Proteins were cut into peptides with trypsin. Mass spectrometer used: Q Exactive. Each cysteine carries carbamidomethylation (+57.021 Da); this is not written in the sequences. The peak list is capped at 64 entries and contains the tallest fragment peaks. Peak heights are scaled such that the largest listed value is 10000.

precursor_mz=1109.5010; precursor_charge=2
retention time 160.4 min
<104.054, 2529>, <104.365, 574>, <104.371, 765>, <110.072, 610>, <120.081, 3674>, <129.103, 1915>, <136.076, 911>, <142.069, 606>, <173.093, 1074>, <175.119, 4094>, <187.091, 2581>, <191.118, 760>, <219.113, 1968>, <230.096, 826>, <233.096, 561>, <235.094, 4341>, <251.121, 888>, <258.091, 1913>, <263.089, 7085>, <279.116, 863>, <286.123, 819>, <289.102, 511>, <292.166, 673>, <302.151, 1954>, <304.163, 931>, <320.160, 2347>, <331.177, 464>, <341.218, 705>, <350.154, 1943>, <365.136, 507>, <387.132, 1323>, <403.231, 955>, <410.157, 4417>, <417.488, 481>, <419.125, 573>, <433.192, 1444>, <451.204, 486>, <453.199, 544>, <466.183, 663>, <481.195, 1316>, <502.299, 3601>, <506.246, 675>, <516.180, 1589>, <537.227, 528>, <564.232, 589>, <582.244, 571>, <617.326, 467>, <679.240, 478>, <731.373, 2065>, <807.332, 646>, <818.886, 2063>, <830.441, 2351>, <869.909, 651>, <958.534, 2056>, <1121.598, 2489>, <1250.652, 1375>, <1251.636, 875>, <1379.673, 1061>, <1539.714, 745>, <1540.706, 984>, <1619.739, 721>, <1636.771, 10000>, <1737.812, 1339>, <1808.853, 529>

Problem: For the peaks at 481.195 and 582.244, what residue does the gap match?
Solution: Delta = 101.049; match: threonine (T) (residue mass 101.048).

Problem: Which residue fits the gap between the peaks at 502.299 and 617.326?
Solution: They sit 115.027 apart, and that matches aspartate (D) (residue mass 115.027).

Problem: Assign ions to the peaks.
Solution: 175.12 = y(1), 304.16 = y(2), 403.23 = y(3), 502.30 = y(4), 617.33 = y(5), 731.37 = y(6), 830.44 = y(7), 958.53 = y(8), 1121.60 = y(9), 1250.65 = y(10), 1379.67 = y(11), 1539.71 = y(12), 1636.77 = y(13), 818.89 = y(13)^2, 1737.81 = y(14), 1808.85 = y(15), 263.09 = b(2), 410.16 = b(3), 481.20 = b(4), 582.24 = b(5), 1619.74 = y(13)-NH3, 564.23 = b(5)-H2O, 235.09 = a(2), 453.20 = a(4), 173.09 = int. AT, 191.12 = int. FA-CO, 219.11 = int. FA, 230.10 = int. PC-CO, 251.12 = int. MF-CO, 258.09 = int. PC, 279.12 = int. MF, 292.17 = int. YK, 302.15 = int. FAT-H2O, 320.16 = int. FAT, 350.15 = int. MFA, 387.13 = int. PCE, 419.13 = int. CEE, 451.20 = int. MFAT, 516.18 = int. PCEE, 679.24 = int. PCEEY, 807.33 = int. PCEEYK, 104.05 = imm M, 120.08 = imm F, 136.08 = imm Y, 1540.71 = y(12)+i

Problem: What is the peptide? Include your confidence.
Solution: MMFATPCEEYKVNDVVER (confident)

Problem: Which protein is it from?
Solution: Citrate synthase (gltA, A0A0H3LSD2), residues 205 to 222.

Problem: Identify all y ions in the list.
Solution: y1, y2, y3, y4, y5, y6, y7, y8, y9, y10, y11, y12, y13, y14 and y15.